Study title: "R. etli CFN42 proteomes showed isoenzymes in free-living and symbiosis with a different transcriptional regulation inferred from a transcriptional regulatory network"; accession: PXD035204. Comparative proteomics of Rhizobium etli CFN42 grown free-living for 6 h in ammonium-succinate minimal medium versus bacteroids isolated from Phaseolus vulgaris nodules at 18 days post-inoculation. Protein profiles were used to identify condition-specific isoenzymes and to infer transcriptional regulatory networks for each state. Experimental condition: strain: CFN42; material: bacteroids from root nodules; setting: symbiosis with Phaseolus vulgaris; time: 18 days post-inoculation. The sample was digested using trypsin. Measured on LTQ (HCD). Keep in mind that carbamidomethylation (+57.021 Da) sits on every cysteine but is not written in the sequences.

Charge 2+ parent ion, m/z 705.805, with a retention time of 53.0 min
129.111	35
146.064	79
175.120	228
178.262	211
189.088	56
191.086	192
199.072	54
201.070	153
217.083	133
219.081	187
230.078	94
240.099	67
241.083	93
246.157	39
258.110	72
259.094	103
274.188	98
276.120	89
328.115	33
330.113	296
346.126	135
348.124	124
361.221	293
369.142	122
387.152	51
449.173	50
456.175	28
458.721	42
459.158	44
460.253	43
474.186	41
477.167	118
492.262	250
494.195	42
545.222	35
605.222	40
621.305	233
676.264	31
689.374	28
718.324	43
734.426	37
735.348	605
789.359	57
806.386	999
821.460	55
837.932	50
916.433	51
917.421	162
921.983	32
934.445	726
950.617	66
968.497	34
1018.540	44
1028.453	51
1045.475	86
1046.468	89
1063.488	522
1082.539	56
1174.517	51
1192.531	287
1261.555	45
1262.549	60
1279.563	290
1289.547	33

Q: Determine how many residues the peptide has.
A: Residues: 12.

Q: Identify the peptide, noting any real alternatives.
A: MSEEQANEMSVR
Conf.: 99%
Other candidates: none found

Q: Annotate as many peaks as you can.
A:
| m/z | ion |
|---|---|
| 175.120 | y1 |
| 189.088 | internal SE-28 |
| 191.086 | a2 |
| 199.072 | internal SE-18 |
| 201.070 | b2-18 |
| 217.083 | internal SE |
| 219.081 | b2 |
| 240.099 | internal EQ-18 |
| 241.083 | internal EE-18 |
| 258.110 | internal EQ |
| 259.094 | internal EE |
| 274.188 | y2 |
| 328.115 | internal SEE-18 |
| 330.113 | b3-18 |
| 346.126 | internal SEE |
| 348.124 | b3 |
| 361.221 | y3 |
| 369.142 | internal EEQ-18 |
| 387.152 | internal EEQ |
| 449.173 | a4 |
| 458.721 | y8-18^2+ |
| 459.158 | b4-18 |
| 474.186 | internal SEEQ |
| 477.167 | b4 |
| 492.262 | y4 |
| 605.222 | b5 |
| 621.305 | y5 |
| 676.264 | b6 |
| 718.324 | y6-17 |
| 735.348 | y6 |
| 789.359 | y7-17 |
| 806.386 | y7 |
| 916.433 | y8-18 |
| 917.421 | y8-17 |
| 934.445 | y8 |
| 1045.475 | y9-18 |
| 1046.468 | y9-17 |
| 1063.488 | y9 |
| 1174.517 | y10-18 |
| 1192.531 | y10 |
| 1261.555 | y11-18 |
| 1262.549 | y11-18 M+1 |
| 1279.563 | y11 |